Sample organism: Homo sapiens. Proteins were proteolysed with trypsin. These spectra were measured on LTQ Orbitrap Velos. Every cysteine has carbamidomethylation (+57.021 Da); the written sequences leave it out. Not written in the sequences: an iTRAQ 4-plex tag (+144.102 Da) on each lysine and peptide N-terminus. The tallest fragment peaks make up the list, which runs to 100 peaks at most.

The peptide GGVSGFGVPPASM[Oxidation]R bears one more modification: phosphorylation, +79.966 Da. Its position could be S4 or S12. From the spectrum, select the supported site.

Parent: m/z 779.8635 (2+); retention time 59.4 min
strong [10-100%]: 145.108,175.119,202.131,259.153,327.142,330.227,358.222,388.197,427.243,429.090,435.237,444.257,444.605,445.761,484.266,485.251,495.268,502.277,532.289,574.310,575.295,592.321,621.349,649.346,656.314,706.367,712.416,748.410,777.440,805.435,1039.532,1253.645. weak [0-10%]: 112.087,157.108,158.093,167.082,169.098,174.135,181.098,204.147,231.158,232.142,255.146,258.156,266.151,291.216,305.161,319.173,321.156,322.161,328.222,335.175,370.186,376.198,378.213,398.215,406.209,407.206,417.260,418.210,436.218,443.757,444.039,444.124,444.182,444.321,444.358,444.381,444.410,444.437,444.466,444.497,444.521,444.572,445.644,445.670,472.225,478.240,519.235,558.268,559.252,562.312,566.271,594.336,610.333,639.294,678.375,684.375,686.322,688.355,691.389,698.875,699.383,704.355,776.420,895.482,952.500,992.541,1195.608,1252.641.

Assigned site S12: GGVSGFGVPPAS[Phospho]M[Oxidation]R. Localization to S12 is in line with b5+ at 502.277, b6+ at 649.346 and b7+ at 706.367; localization to S4 is not.

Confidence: secure
Fragment matches: 112.087 -> imm R-NH3, 145.108 -> cleaved tag, 157.108 -> y1-H2O+, 158.093 -> y1-NH3+, 174.135 -> a1+, 175.119 -> y1+, 202.131 -> b1+, 231.158 -> a2+, 258.156 -> y2-CH4SO+, 259.153 -> b2+, 266.151 -> int. PPA, 330.227 -> a3+, 358.222 -> b3+, 427.243 -> b4-H2O+, 484.266 -> b5-H2O+, 502.277 -> b5+, 621.349 -> a6+, 649.346 -> b6+, 656.314 -> y6-H3PO4+, 678.375 -> a7+, 688.355 -> b7-H2O+, 706.367 -> b7+, 777.440 -> a8+, 805.435 -> b8+